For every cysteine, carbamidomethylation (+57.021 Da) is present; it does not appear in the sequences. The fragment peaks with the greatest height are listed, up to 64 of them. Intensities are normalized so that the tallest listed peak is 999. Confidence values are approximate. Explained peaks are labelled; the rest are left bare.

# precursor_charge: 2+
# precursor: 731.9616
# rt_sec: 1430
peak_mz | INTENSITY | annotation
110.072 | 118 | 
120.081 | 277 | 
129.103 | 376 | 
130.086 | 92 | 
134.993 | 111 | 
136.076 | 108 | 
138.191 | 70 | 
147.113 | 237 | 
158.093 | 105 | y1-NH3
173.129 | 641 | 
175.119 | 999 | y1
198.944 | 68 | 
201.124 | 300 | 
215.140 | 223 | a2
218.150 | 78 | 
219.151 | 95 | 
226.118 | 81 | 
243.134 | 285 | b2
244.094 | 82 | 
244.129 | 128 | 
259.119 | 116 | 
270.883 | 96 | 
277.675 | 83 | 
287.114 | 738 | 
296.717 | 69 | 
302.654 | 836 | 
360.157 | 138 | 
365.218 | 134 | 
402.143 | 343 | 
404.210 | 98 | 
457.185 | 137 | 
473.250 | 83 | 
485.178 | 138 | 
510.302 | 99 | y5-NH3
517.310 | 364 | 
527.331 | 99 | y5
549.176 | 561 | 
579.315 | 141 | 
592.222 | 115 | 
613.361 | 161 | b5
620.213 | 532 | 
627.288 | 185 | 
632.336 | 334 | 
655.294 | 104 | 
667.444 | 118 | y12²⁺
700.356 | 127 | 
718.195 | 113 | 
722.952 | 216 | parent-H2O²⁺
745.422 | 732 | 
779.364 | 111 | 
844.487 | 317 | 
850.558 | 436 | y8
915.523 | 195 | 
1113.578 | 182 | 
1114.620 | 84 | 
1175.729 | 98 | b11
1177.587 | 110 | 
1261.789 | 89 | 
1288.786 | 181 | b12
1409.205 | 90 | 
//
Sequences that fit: {"ELITRPLLPAALR": "very high, 98%"}
Chemical formula: C67H119N19O17
Calculated monoisotopic mass: 1461.9031 Da
Precursor mass error: +3.8 ppm
Explained intensity: 23%
Backbone bonds with an ion: 6 of 12
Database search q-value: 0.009
Organism: Brachypodium distachyon
Neutral mass: 1461.909 Da

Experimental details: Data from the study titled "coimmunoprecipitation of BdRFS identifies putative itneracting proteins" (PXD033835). The material is from Brachypodium distachyon. Recorded for this sample: material: leaf; health: healthy; extract: co-immunoprecipitation eluate, in-gel trypsin digest. Digestion protease: trypsin. Acquisition details: instrument Q Exactive HF, fragmentation HCD.